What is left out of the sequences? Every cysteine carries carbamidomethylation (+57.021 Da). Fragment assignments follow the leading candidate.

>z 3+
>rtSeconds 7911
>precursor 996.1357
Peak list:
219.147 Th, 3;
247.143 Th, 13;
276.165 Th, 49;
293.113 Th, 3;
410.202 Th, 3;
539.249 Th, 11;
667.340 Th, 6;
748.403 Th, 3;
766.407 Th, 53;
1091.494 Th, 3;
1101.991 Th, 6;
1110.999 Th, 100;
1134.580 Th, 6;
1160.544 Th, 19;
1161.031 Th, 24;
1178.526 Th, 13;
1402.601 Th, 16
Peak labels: 276.165 y2 +TR, 1091.494 y9, 1178.526 y10 +S, 1402.601 y12 +SH, 1110.999 y20++, 1160.544 y21++ +V, 247.143 b2 +VF, 410.202 b3 +Y, 539.249 b4 +E, 667.340 b5 +K, 766.407 b6 +V, 1101.991 y20-H2O++, 748.403 b6-H2O, 219.147 a2, 293.113 int(YE)
Match: VFYEKVPAGDTYTISHSSTSYVYDTR
Certainty: highly likely
Monoisotopic mass: 2985.4032 Da
Protein's organism: Pseudomonas putida
Neutral mass: 2985.385 Da
Order taken from the database: V1-F2, P7-I14, S15-H16, S18-D24, T25-R26

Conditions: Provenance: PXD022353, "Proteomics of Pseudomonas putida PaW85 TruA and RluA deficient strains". Source species: Pseudomonas putida KT2440. Conditions of this sample: strain: PaW85 (KT2440 isogenic); material: whole cells; genotype: wild type; medium: M9 glucose + casamino acids; time: mid-log phase. Protease for the digest: trypsin. What were the spectra measured on? LTQ Orbitrap XL.